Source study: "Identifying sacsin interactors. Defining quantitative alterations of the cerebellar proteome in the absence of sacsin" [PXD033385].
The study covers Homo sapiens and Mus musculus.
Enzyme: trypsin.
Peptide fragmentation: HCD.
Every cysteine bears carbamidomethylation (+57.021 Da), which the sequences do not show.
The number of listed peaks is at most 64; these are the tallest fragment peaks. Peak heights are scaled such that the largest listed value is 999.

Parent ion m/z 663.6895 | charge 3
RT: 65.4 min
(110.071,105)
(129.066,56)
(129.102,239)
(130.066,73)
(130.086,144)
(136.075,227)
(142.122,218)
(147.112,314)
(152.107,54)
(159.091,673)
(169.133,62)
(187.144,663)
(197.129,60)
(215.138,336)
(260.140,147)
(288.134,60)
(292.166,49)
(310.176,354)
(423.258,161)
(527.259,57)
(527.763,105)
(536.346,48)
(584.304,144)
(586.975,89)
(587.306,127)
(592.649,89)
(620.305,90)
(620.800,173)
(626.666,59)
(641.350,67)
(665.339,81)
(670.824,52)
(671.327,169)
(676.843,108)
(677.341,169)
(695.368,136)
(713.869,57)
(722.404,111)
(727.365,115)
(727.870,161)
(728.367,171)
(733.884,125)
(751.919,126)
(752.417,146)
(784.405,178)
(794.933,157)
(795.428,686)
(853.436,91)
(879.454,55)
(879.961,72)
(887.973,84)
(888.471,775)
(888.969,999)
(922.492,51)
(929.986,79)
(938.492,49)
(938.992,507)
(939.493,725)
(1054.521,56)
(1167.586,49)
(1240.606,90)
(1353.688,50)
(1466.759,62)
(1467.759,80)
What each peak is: 147.112 is y1 +K; 310.176 is y2 +Y; 423.258 is y3 +L; 536.346 is y4 +I; 722.404 is y6 +GE; 853.436 is y7 +M; 794.933 is y13++; 887.973 is y14++ +W; 938.492 is y15++ +T; 215.138 is b2 +IT; 727.365 is b12++; 129.102 is y1-H2O; 130.086 is y1-NH3; 292.166 is y2-H2O; 879.454 is y14-NH3++; 929.986 is y15-NH3++; 197.129 is b2-H2O; 187.144 is a2; 110.071 is Imm-H; 136.075 is Imm-Y; 159.091 is Imm-W; 727.870 is b12++ isotope; 728.367 is b12++ 2nd isotope; 879.961 is y14-NH3++ isotope
Interpretation: ITWSIIREHMGEILYK
Confidence in the match: very high
Error: -4.4 ppm
Intensity explained: 39%
Precursor neutral mass: 1988.047 Da
Residues whose order the peaks leave open: S4-H9, G11-E12